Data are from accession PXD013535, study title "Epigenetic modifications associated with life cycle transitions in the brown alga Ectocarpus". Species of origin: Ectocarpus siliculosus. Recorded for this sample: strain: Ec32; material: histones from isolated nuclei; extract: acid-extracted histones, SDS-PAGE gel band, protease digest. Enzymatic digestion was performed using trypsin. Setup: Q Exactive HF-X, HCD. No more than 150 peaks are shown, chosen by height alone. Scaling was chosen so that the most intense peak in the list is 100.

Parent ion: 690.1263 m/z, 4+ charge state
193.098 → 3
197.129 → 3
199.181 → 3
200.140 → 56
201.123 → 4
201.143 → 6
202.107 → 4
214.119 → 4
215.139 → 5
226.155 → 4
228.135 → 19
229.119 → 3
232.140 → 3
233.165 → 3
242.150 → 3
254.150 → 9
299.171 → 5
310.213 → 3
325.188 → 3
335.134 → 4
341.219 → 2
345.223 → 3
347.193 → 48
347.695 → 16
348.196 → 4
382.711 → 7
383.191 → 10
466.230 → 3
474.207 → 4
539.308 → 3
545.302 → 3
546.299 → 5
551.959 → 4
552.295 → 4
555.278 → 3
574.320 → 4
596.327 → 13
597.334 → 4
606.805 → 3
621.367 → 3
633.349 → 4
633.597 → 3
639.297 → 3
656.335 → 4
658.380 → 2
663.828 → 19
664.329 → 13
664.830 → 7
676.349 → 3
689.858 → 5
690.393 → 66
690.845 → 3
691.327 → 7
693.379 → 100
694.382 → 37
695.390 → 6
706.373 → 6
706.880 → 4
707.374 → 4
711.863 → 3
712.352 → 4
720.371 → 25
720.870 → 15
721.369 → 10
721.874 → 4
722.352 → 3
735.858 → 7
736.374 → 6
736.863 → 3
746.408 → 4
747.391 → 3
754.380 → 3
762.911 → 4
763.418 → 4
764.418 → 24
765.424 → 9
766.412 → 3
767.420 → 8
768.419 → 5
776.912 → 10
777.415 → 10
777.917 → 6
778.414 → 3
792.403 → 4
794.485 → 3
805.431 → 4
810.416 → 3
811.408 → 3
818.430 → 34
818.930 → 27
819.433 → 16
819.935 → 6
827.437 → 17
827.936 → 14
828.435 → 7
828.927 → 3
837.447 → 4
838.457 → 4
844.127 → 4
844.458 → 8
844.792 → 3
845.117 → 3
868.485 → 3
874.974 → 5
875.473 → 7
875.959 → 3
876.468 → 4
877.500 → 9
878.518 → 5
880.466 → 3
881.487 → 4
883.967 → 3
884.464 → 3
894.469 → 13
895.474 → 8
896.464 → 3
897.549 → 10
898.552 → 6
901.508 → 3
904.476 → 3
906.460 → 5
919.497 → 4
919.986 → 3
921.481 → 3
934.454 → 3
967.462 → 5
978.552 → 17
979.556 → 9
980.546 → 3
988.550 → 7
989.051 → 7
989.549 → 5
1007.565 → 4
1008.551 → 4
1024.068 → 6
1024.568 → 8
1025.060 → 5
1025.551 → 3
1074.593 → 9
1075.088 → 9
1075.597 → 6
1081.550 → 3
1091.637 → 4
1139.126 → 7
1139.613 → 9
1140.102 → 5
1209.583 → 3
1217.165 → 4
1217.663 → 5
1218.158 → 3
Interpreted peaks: 232.140 y2, 345.223 y3, 539.308 y5, 596.327 y6, 693.379 y7, 347.193 y7++, 764.418 y8, 382.711 y8++, 877.500 y9, 978.552 y10, 1091.637 y11, 794.485 y15++, 988.550 y18++, 1024.068 y19++, 1074.593 y20++, 1217.165 y23++, 844.127 y24+++, 633.349 y24++++, 228.135 b2, 325.188 b3, 663.828 b12++, 720.371 b13++, 676.349 y7-NH3, 747.391 y8-NH3, 711.863 b13-NH3++, 200.140 a2, 197.129 internal LT-H2O, 201.123 internal VE-CO, 215.139 internal LT, 229.119 internal VE, 254.150 internal PGV, 341.219 internal LNL, 383.191 internal PGVE, 555.278 internal PGVETA, 201.143 a2 M+1, 347.695 y7++ M+1, 348.196 y7++ M+2, 597.334 y6 M+1, 633.597 y24++++ M+1, 664.329 b12++ M+1, 664.830 b12++ M+2, 694.382 y7 M+1, 695.390 y7 M+2, 720.870 b13++ M+1, 721.369 b13++ M+2, 721.874 b13++ M+3, 765.424 y8 M+1, 844.458 y24+++ M+1, 844.792 y24+++ M+2, 979.556 y10 M+1, 989.051 y18++ M+1, 989.549 y18++ M+2, 1024.568 y19++ M+1, 1025.060 y19++ M+2, 1075.088 y20++ M+1, 1075.597 y20++ M+2, 1217.663 y23++ M+1, 1218.158 y23++ M+2
Proposed peptides:
- NLPGVETAC[+71.0371]VDRLNLLTLAPGGHIGR 70%